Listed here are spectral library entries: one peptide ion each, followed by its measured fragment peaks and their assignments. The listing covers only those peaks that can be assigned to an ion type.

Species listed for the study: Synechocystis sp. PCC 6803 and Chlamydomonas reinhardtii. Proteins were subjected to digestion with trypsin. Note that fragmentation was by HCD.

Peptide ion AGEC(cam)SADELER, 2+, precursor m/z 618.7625
129.066	31% (b2)
133.043	24% (immonium C(cam))
141.066	5% (SA-H2O internal)
159.076	8% (SA internal)
175.119	19% (y1)
187.071	15% (GE internal)
220.074	4% (C(cam)S-CO internal)
230.113	5% (a3)
248.070	6% (C(cam)S internal)
258.108	14% (b3)
290.080	6% (EC(cam) internal)
304.161	9% (y2)
319.107	3% (C(cam)SA internal)
347.100	4% (GEC(cam) internal)
417.245	17% (y3)
434.131	3% (GEC(cam)S internal)
481.206	4% (y8-H2O 2+)
490.211	9% (y8 2+)
546.285	25% (y4)
661.312	38% (y5)
732.348	42% (y6)
801.372	6% (y7-H2O)
819.381	100% (y7)
962.387	10% (y8-NH3)
979.411	53% (y8)
1108.449	5% (y9)
1165.475	6% (y10)
How sure: near certain

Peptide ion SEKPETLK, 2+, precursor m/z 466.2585
129.102	100% (y1-H2O)
130.086	13% (y1-NH3)
147.112	26% (y1)
189.087	25% (a2)
217.081	9% (b2)
358.220	16% (y6 2+)
361.243	9% (y3)
569.328	13% (y5-H2O)
587.338	73% (y5)
715.435	39% (y6)
How sure: near certain

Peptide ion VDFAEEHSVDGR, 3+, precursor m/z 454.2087
120.081	100% (immonium F)
175.118	31% (y1)
187.107	39% (a2)
232.140	100% (y2)
400.187	23% (y7 2+)
500.227	61% (y9 2+)
533.266	91% (y5)
670.327	47% (y6)
781.360	24% (y7-H2O)
799.369	39% (y7)
928.410	55% (y8)
How sure: near certain

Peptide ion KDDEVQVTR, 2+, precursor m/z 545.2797
175.119	9% (y1)
226.118	6% (b2-H2O)
227.102	6% (b2-NH3)
259.139	5% (y2-NH3)
276.166	6% (y2)
359.156	6% (b3)
375.233	6% (y3)
471.171	4% (b4-NH3)
503.292	19% (y4)
536.275	5% (precursor-H2O 2+)
536.766	20% (precursor-NH3 2+)
602.360	24% (y5)
713.395	4% (y6-H2O)
731.401	28% (y6)
846.428	44% (y7)
943.448	4% (y8-H2O)
944.428	5% (y8-NH3)
961.454	100% (y8)
How sure: near certain